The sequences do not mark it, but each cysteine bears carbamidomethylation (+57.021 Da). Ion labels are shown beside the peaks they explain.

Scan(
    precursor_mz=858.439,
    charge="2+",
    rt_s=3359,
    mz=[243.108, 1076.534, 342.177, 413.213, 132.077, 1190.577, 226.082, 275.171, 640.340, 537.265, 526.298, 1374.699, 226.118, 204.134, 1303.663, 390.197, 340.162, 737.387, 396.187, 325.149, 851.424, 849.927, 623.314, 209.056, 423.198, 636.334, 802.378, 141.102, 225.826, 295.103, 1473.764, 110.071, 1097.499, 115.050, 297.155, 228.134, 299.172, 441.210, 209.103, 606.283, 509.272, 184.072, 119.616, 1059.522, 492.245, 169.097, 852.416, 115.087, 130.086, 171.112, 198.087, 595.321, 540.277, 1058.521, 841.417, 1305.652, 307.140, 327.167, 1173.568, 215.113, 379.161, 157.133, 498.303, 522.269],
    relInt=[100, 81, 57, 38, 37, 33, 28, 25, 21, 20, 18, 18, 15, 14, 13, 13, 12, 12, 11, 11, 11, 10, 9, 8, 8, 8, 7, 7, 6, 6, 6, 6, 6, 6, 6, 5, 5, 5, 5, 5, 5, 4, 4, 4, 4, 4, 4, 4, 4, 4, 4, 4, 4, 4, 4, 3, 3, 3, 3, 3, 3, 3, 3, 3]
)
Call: unassigned

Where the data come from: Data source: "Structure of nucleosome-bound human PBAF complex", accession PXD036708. Organism: Homo sapiens. Recorded for this sample: strain: Expi293F; material: purified recombinant PBAF complex bound to acetylated nucleosome; treatment: DSS cross-linking with ADP-BeF3. The enzyme used for digestion was trypsin. Spectra from Q Exactive, fragmentation method HCD.